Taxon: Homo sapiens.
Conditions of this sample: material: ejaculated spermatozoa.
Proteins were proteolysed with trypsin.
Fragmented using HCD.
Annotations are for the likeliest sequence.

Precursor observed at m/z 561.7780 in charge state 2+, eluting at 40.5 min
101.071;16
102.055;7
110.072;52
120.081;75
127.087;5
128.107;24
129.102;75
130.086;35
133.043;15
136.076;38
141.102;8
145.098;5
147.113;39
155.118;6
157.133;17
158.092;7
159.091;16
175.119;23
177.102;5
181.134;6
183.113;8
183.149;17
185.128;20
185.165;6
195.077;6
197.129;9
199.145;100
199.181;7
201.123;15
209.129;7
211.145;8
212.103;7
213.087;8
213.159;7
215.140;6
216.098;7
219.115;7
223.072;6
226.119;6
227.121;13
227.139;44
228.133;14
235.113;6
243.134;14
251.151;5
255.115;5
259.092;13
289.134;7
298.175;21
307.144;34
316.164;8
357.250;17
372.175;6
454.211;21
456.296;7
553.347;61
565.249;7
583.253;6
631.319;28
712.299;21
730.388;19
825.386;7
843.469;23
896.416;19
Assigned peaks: y1 +K (147.113); y2 +C(cam) (307.144); y3 +F (454.211); y4 +E (583.253); y5 +E (712.299); y6 +I (825.386); y7 +A (896.416); b2 +(ac)-AL (227.139); b3 +A (298.175); y1-H2O (129.102); y1-NH3 (130.086); y2-H2O (289.134); y4-H2O (565.249); b2-H2O (209.129); a2 (199.145); int. IEE (372.175); Imm-E (102.055); Imm-F (120.081); Imm-C(cam) (133.043)
Peptide: (ac)-ALAIEEFC(cam)K (99%)
Formula: C50H79N11O16S; Calculated monoisotopic mass: 1121.5427 Da; Error: -1.1 ppm; Cleavages seen: 7 of 8; Protein: Palmitoyl-protein thioesterase ABHD10, mitochondrial (ABHD10, Q9NUJ1)